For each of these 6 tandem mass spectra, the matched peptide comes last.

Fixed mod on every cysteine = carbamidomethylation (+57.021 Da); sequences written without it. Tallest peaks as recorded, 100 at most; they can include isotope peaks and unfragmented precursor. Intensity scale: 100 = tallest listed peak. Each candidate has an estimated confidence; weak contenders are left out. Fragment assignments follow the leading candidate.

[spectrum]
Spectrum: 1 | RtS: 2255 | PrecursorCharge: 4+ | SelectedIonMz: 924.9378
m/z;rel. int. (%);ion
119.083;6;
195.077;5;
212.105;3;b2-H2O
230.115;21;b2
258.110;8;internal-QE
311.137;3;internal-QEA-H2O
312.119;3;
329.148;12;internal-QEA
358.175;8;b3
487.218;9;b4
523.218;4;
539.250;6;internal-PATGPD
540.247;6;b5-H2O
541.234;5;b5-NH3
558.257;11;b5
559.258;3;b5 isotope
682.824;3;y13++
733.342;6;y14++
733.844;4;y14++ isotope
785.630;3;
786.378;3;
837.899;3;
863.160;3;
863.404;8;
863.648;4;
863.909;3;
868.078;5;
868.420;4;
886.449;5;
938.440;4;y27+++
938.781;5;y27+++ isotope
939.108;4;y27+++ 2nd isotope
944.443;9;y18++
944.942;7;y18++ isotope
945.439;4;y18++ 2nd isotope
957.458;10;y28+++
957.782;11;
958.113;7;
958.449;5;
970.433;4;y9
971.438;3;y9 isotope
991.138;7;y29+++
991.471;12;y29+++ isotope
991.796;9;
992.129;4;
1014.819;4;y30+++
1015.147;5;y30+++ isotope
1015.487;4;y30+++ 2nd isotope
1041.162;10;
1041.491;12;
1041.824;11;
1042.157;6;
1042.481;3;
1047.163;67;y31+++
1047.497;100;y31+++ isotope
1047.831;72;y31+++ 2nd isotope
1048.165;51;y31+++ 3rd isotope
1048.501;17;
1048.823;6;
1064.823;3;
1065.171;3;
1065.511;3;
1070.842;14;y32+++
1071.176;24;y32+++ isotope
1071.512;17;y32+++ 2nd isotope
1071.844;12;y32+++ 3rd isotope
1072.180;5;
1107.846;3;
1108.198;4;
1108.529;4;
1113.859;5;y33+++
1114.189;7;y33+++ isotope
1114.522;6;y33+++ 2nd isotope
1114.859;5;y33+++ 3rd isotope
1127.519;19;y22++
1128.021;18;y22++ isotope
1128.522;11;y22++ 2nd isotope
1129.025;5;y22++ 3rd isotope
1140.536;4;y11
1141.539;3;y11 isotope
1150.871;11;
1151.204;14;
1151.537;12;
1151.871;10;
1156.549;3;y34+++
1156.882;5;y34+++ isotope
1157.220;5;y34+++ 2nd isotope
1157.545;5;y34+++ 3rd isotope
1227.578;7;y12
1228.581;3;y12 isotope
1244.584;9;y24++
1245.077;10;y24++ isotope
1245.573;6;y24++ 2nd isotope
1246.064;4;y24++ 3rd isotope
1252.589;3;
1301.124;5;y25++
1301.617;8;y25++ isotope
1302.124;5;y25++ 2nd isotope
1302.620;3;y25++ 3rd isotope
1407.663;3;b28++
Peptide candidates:
* TQQEAPATGPDLPHPGPDGHLDTHSGLSSNSSMTTR 99%

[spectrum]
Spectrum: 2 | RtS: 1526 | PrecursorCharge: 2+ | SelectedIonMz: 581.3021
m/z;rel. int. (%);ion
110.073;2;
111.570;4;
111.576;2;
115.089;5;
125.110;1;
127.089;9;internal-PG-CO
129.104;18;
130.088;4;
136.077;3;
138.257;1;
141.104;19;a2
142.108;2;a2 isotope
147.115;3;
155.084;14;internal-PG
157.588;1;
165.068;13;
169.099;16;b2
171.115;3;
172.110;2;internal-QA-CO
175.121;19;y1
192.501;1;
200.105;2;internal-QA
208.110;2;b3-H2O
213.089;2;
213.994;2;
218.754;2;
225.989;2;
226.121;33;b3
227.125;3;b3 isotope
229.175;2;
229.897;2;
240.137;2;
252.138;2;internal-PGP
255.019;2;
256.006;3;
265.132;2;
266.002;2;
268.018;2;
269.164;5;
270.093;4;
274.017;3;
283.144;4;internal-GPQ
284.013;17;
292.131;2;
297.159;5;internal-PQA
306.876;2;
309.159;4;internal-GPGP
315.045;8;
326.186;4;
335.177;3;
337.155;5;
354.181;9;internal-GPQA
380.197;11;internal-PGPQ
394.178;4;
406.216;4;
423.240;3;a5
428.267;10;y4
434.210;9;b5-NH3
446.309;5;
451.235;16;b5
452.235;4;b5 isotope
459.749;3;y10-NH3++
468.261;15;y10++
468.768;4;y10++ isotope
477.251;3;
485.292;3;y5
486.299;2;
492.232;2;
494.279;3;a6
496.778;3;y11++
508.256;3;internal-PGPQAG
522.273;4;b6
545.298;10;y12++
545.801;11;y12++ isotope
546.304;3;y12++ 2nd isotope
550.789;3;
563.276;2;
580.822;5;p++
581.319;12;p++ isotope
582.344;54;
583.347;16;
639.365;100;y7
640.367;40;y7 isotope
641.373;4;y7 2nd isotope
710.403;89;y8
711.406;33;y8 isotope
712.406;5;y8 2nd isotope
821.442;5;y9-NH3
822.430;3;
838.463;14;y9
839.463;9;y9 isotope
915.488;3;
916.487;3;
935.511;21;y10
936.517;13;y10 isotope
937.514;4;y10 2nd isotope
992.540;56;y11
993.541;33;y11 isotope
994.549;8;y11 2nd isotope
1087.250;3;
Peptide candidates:
* APGPQAGPGPGVR selected as M+1 90%

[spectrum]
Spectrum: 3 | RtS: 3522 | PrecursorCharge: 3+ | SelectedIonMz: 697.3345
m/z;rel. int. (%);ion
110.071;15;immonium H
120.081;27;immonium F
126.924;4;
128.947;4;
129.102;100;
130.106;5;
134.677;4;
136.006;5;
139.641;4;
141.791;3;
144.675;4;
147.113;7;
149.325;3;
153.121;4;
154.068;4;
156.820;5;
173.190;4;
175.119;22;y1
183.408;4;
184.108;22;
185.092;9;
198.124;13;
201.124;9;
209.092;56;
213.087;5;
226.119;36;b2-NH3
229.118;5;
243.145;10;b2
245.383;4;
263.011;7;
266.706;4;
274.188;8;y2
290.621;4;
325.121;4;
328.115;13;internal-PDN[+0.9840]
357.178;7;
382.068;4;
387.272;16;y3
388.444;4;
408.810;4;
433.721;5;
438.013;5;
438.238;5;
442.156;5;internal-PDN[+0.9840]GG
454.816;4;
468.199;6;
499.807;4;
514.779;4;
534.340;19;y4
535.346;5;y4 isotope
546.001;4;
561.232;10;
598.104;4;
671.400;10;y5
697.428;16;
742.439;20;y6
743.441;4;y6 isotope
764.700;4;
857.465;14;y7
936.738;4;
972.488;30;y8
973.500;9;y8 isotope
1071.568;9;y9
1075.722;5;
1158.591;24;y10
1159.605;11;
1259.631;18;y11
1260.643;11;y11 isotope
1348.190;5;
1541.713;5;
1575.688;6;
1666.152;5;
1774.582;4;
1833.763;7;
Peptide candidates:
* NKPDN[+0.9840]GGFTSVDDAHFLVR 99%

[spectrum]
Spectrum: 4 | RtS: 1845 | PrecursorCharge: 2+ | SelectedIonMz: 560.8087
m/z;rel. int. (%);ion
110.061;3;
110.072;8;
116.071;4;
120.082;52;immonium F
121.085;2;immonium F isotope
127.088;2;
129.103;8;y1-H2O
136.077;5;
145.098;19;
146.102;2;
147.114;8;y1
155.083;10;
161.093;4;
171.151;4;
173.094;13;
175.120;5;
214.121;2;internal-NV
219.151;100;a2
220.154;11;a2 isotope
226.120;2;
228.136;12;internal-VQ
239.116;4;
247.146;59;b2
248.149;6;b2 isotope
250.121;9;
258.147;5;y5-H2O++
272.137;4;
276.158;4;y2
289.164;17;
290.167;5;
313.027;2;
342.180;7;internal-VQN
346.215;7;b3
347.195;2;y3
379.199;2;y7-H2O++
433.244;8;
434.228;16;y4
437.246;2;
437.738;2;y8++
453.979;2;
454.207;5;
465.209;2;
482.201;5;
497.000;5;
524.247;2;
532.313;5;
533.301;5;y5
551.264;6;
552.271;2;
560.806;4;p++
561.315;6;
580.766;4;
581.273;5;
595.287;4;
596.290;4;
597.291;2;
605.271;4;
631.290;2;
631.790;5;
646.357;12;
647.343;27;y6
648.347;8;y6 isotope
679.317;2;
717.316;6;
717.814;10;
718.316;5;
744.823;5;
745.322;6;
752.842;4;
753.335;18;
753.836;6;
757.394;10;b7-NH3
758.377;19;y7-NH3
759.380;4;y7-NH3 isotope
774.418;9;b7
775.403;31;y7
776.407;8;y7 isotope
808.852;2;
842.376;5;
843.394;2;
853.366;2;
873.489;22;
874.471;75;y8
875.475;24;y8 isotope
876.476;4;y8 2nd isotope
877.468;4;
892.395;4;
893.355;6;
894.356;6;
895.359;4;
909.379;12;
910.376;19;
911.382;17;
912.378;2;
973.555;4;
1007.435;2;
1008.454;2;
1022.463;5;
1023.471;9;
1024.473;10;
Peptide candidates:
* FVVQNVSAQ[+0.9840]K 99%

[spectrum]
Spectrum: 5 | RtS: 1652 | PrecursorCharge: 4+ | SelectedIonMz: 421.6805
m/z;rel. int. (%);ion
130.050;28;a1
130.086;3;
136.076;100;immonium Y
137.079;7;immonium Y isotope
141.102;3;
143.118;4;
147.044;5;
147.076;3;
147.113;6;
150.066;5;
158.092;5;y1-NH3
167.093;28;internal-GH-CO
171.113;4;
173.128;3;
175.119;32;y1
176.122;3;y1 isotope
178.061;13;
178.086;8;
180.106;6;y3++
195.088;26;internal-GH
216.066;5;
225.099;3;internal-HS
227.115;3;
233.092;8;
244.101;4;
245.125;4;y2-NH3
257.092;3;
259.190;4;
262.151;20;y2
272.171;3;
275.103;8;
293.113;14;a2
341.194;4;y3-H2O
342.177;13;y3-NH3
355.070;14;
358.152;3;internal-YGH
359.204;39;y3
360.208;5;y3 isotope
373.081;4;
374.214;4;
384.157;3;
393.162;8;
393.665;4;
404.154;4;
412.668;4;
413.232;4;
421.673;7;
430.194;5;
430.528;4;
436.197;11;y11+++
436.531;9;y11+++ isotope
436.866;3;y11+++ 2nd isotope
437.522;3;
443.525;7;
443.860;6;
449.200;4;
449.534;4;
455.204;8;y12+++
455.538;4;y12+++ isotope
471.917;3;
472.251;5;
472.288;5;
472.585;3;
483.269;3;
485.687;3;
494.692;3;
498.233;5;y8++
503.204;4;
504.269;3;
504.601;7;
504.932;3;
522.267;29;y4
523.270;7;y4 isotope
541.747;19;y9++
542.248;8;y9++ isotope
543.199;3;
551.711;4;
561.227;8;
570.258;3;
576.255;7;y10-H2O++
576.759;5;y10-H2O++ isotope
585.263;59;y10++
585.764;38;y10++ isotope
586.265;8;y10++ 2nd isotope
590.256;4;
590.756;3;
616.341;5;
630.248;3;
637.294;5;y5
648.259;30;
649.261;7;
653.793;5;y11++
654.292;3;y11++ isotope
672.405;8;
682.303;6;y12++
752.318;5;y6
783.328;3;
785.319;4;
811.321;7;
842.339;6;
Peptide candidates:
* [+42.0106]-DYGHSSSRDDYPSR 99%

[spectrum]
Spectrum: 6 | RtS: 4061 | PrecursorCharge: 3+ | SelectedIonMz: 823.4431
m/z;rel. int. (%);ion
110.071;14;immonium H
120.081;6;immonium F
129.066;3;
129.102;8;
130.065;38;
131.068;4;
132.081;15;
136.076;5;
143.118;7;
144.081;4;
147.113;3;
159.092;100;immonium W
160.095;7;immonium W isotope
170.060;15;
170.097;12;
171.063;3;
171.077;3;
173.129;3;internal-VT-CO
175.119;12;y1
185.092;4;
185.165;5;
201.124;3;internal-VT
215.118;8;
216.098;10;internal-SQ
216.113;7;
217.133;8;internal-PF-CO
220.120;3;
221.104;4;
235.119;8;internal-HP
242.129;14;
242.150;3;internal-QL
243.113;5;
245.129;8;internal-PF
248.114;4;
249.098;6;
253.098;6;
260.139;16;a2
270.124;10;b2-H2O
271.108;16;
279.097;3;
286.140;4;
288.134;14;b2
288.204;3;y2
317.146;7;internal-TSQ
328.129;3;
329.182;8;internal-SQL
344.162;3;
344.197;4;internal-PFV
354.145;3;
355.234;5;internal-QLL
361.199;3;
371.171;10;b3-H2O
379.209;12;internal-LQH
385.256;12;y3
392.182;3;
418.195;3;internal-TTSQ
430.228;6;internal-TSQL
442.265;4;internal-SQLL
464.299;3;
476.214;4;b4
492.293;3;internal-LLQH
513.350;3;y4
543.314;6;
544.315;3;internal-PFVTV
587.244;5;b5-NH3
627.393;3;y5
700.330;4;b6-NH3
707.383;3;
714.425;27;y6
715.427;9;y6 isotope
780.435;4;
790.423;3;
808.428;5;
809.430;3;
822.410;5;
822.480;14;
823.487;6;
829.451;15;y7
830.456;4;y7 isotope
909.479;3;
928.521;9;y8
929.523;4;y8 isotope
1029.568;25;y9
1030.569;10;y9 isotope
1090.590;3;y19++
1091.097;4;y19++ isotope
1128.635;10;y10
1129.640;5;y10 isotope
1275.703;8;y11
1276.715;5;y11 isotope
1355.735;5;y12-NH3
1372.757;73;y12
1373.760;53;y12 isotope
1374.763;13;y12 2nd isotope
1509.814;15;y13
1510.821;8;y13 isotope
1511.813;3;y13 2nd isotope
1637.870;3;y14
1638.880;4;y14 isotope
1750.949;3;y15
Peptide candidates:
* WTTSQLLQHPFVTVDSNKPIR selected as M+1 90%

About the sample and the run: The sample analysed here came from Homo sapiens. Digestion was done with trypsin. Fragmentation method: HCD.